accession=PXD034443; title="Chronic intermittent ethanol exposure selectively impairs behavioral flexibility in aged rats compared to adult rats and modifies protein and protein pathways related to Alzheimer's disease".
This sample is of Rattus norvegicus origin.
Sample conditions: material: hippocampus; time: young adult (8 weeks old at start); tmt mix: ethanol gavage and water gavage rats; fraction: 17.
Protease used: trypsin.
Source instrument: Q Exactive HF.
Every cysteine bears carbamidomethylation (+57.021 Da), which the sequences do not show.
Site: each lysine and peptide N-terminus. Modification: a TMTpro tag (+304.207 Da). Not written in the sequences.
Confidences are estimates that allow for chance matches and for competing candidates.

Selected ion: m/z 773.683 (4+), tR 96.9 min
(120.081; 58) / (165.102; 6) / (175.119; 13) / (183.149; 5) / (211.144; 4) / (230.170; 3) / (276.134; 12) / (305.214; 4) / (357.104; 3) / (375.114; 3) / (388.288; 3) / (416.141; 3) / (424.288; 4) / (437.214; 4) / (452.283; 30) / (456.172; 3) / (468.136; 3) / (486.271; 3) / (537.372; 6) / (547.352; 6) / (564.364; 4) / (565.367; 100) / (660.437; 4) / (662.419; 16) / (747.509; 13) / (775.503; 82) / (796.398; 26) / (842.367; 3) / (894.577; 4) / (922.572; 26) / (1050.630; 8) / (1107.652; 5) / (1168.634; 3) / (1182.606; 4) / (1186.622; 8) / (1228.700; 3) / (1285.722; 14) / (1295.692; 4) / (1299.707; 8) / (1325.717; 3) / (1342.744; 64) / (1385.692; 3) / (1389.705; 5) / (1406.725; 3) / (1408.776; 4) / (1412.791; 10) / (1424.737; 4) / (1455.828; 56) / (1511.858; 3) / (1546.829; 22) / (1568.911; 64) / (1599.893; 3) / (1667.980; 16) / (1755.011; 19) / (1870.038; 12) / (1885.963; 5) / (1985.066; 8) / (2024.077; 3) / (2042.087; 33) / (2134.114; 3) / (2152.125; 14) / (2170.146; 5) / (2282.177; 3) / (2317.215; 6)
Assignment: FIPIFQGDDSVIIGGKPYVFDR (99%)
Modifications: only the fixed ones
Formula: C134[13C]14H225N29[15N]4O38
Bond coverage: 18 of 21
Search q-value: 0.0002
Protein: Kinesin heavy chain isoform 5A (Kif5a, Q6QLM7)
Location: 30-51
Observed mass: 3090.703 Da
Residues whose order the peaks leave open: P17-V19, F20-D21
Fragment annotation:
(120.081; 58) <Imm-F> / (165.102; 6) <n/a> / (175.119; 13) <y1> / (183.149; 5) <internal IP-28> / (211.144; 4) <internal IP> / (230.170; 3) <n/a> / (276.134; 12) <internal FQ> / (305.214; 4) <whole tag> / (357.104; 3) <n/a> / (375.114; 3) <internal GDDS> / (388.288; 3) <n/a> / (416.141; 3) <internal QGDD> / (424.288; 4) <a1> / (437.214; 4) <y3> / (452.283; 30) <b1> / (456.172; 3) <n/a> / (468.136; 3) <n/a> / (486.271; 3) <internal PIFQ> / (537.372; 6) <a2> / (547.352; 6) <b2-18> / (564.364; 4) <n/a> / (565.367; 100) <b2> / (660.437; 4) <internal IGGK> / (662.419; 16) <b3> / (747.509; 13) <a4> / (775.503; 82) <b4> / (796.398; 26) <y6> / (842.367; 3) <n/a> / (894.577; 4) <a5> / (922.572; 26) <b5> / (1050.630; 8) <b6> / (1107.652; 5) <b7> / (1168.634; 3) <n/a> / (1182.606; 4) <n/a> / (1186.622; 8) <n/a> / (1228.700; 3) <y7> / (1285.722; 14) <y8> / (1295.692; 4) <n/a> / (1299.707; 8) <n/a> / (1325.717; 3) <y9-17> / (1342.744; 64) <y9> / (1385.692; 3) <n/a> / (1389.705; 5) <n/a> / (1406.725; 3) <b10-18> / (1408.776; 4) <n/a> / (1412.791; 10) <n/a> / (1424.737; 4) <b10> / (1455.828; 56) <y10> / (1511.858; 3) <n/a> / (1546.829; 22) <n/a> / (1568.911; 64) <y11> / (1599.893; 3) <n/a> / (1667.980; 16) <y12> / (1755.011; 19) <y13> / (1870.038; 12) <y14> / (1885.963; 5) <n/a> / (1985.066; 8) <y15> / (2024.077; 3) <y16-18> / (2042.087; 33) <y16> / (2134.114; 3) <n/a> / (2152.125; 14) <y17-18> / (2170.146; 5) <y17> / (2282.177; 3) <n/a> / (2317.215; 6) <y18>